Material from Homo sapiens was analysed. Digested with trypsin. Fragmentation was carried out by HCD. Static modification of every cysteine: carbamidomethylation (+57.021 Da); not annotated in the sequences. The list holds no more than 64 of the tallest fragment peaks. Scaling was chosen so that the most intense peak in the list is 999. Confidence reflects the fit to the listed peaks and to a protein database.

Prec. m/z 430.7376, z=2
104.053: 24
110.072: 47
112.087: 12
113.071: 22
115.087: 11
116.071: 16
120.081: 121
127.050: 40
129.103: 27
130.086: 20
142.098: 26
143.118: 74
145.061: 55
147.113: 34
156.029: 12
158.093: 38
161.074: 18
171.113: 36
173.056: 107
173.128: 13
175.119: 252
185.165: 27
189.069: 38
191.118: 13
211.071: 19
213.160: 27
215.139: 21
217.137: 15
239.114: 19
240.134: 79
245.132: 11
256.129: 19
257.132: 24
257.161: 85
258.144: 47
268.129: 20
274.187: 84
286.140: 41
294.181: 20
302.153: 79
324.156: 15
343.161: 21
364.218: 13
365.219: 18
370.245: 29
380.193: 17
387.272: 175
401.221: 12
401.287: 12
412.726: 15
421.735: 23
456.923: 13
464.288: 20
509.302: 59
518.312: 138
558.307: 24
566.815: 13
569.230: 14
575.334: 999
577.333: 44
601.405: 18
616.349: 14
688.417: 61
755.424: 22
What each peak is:
| m/z | ion |
|---|---|
| 175.119 | y1+ +R |
| 274.187 | y2+ +V |
| 387.272 | y3+ +I |
| 518.312 | y4+ +M |
| 575.334 | y5+ +G |
| 688.417 | y6+ +L |
| 173.056 | b2+ +DG |
| 286.140 | b3+ +L |
| 343.161 | b4+ +G |
| 158.093 | y1-NH3+ |
| 257.161 | y2-NH3+ |
| 370.245 | y3-NH3+ |
| 558.307 | y5-NH3+ |
| 268.129 | b3-H2O+ |
| 145.061 | a2+ |
| 258.144 | a3+ |
| 421.735 | p-H2O++ |
| 143.118 | int(GL-CO) |
| 161.074 | int(GM-CO) |
| 171.113 | int(GL) |
| 185.165 | int(IV-CO) |
| 189.069 | int(GM) |
| 213.160 | int(IV) |
| 217.137 | int(MI-CO) |
| 245.132 | int(MI) |
| 302.153 | int(LGM) |
| 401.221 | int(GMIV) |
| 104.053 | immonium M |
| 112.087 | immonium R-NH3 |
Proposed sequence: DGLGMIVR
How sure: 99%
Modified residues: none | Precursor error: +2.4 ppm | From protein: Multiple PDZ domain protein (MPDZ, O75970) | Residues: 1027-1034 | Protein's organism: Homo sapiens | Residues whose order the peaks leave open: D1-G2